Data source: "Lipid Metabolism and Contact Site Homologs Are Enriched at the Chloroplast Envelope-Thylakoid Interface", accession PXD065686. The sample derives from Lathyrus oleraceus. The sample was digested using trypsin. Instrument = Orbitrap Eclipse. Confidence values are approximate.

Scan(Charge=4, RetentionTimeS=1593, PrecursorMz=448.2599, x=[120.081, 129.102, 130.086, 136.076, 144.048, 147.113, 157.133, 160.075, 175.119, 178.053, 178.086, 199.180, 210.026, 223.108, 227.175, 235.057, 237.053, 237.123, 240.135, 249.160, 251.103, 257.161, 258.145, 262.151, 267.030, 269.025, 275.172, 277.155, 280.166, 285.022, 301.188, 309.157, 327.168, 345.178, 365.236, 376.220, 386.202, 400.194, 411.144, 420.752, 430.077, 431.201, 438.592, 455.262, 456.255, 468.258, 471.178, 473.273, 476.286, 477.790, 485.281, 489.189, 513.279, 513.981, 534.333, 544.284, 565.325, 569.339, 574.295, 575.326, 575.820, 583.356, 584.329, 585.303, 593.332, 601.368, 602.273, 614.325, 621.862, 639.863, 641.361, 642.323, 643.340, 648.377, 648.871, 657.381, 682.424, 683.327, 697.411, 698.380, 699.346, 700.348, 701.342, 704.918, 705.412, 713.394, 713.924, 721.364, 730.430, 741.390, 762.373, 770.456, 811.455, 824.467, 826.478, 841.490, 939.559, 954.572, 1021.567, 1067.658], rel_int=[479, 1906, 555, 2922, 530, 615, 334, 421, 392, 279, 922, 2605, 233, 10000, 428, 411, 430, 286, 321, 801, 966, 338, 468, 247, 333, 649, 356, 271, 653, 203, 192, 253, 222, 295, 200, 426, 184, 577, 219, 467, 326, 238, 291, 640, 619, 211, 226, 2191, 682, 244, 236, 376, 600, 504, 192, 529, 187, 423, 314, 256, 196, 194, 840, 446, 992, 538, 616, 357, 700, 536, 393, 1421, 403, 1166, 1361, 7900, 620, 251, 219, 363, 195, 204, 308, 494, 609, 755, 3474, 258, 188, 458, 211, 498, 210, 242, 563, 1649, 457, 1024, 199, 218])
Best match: SYLIAIRDEKKPTQK 0.99
PTMs: none
Theoretical neutral mass: 1789.0098 Da
Error: +0.4 ppm
Matched intensity: 62%
Order not fixed by the main ion series: S1-Y2, R7-E9
Peak labels: 129.10 (y1-H2O) | 130.09 (y1-NH3) | 136.08 (imm(Y)) | 147.11 (y1) | 199.18 (internal LI-CO) | 223.11 (a2) | 227.18 (internal LI) | 249.16 (internal YL-CO) | 251.10 (b2) | 257.16 (y2-H2O) | 258.15 (y2-NH3) | 275.17 (y2) | 277.16 (internal YL) | 301.19 (y5++) | 309.16 (internal PTQ-H2O) | 327.17 (internal PTQ) | 365.24 (y6++) | 376.22 (y3) | 420.75 (y7-H2O++) | 438.59 (y11+++) | 455.26 (y4-H2O) | 456.26 (internal AIRD) | 473.27 (y4) | 476.29 (y12+++) | 513.98 (y13+++) | 565.33 (y9++) | 583.36 (y5-H2O) | 601.37 (y5) | 621.86 (y10++) | 648.38 (y11-H2O++) | 648.87 (y11-NH3++) | 657.38 (y11++) | 704.92 (y12-H2O++) | 705.41 (y12-NH3++) | 713.92 (y12++)